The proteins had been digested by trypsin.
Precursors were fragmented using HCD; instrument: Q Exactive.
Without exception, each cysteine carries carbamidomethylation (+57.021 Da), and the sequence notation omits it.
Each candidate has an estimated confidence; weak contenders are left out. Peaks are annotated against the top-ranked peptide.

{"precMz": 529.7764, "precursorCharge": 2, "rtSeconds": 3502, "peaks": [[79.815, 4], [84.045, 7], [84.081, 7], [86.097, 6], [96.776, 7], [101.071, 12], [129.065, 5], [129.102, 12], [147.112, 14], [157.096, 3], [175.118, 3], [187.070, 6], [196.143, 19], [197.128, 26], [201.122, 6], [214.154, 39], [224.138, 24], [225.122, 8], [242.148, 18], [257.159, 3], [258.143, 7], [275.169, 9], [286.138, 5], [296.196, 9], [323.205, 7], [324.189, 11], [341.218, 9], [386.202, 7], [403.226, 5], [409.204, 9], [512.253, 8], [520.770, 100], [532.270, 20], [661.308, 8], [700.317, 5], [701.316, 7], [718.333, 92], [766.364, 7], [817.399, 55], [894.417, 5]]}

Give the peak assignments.
imm E-H2O: 84.045
imm K-NH3: 84.081
imm L/I: 86.097
a1: 101.071
y1-H2O: 129.102
y1: 147.112
internal-VG: 157.096
internal-GE: 187.070
a2: 214.154
b2-H2O: 224.138
b2-NH3: 225.122
b2: 242.148
y2-H2O: 257.159
y2-NH3: 258.143
y2: 275.169
internal-VGE: 286.138
b3-H2O: 323.205
b3-NH3: 324.189
b3: 341.218
y3-NH3: 386.202
y3: 403.226
y7(2+): 409.204
p-H2O(2+): 520.770
y4: 532.270
y5: 661.308
y6-H2O: 700.317
y6: 718.333
b7-H2O: 766.364
y7: 817.399

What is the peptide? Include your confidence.
QLVGEEQQK [near certain, 99%]

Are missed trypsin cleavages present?
No missed sites.

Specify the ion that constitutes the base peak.
The peak at m/z 520.770 is the ion p-H2O(2+), which here means the whole peptide after loss of water.